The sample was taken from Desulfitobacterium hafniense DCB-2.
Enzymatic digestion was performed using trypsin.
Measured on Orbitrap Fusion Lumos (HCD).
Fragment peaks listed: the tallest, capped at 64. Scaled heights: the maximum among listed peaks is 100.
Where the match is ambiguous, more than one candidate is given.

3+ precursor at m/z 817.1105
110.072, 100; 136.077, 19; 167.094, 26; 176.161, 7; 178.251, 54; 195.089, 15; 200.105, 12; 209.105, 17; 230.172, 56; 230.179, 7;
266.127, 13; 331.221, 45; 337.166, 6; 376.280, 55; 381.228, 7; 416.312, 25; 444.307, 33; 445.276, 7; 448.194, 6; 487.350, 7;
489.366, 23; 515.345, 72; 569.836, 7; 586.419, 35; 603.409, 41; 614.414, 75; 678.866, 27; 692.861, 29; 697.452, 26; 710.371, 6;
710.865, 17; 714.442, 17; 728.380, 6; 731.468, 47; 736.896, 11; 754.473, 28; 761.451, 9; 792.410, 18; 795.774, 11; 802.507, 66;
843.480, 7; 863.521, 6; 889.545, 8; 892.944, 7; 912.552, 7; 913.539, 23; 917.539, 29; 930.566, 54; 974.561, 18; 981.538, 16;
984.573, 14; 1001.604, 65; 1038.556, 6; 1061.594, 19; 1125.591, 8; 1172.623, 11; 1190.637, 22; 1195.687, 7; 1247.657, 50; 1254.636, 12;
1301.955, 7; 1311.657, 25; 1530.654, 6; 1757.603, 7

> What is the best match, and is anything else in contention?
[+229.1629]-TIAVM[+15.9949]GYGSQ[+0.9840]GHAQAQNLK[+229.1629] (99%)

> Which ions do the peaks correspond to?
[(110.072, "Imm-H"), (136.077, "Imm-Y"), (167.094, "int GH-28"), (195.089, "int GH"), (200.105, "int AQ"), (209.105, "int HA"), (230.172, "tag ion"), (266.127, "int GHA"), (331.221, "b1"), (337.166, "int HAQ"), (376.280, "y1"), (416.312, "a2"), (444.307, "b2"), (487.350, "a3"), (489.366, "y2"), (515.345, "b3"), (569.836, "y8^2"), (586.419, "a4"), (603.409, "y3"), (614.414, "b4"), (697.452, "b5-64"), (714.442, "y4-17"), (731.468, "y4"), (754.473, "b6-64"), (761.451, "b5"), (795.774, "precursor-64^3"), (802.507, "y5"), (913.539, "y6-17"), (917.539, "b7-64"), (930.566, "y6"), (974.561, "b8-64"), (981.538, "b7"), (984.573, "y7-17"), (1001.604, "y7"), (1038.556, "b8"), (1061.594, "b9-64"), (1125.591, "b9"), (1190.637, "b10-64"), (1195.687, "y9"), (1247.657, "b11-64"), (1254.636, "b10"), (1311.657, "b11")]

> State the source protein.
Ketol-acid reductoisomerase (NADP(+)) (ilvC, B8FU98), residues 19 to 37.